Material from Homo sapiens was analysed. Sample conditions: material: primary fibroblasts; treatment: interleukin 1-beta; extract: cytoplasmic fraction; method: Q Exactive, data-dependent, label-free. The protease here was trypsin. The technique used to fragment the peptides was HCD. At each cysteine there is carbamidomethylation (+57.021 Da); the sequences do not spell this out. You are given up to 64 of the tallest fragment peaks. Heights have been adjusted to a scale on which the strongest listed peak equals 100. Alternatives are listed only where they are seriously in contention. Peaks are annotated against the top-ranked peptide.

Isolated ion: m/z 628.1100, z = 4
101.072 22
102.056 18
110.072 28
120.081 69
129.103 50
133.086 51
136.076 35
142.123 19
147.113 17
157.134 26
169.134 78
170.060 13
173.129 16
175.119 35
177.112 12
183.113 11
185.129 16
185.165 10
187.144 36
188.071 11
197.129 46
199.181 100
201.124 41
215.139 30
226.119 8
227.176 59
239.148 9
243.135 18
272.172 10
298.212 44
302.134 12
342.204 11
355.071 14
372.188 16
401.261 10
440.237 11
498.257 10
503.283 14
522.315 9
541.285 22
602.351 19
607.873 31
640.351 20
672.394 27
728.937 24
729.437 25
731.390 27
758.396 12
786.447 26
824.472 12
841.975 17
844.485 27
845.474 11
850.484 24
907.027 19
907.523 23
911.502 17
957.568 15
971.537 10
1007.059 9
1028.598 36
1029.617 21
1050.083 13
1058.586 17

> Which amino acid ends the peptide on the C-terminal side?
It is arginine (R).

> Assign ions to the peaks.
175.119 y1 +R | 272.172 y2 +P | 401.261 y6++ | 1029.617 y8 +ID | 607.873 y10++ +GK | 672.394 y11++ +E | 728.937 y12++ +I | 786.447 y13++ +D | 850.484 y14++ +Q | 907.027 y15++ +L | 1050.083 y18++ +SAQ | 215.139 b2 +LT | 841.975 y14-NH3++ | 197.129 b2-H2O | 187.144 a2 | 101.072 immonium Q | 102.056 immonium E | 120.081 immonium F | 729.437 y12++ iso1 | 907.523 y15++ iso1

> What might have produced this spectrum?
1. LTPVSAQLQDIEGKIDRFIIPR | 0.99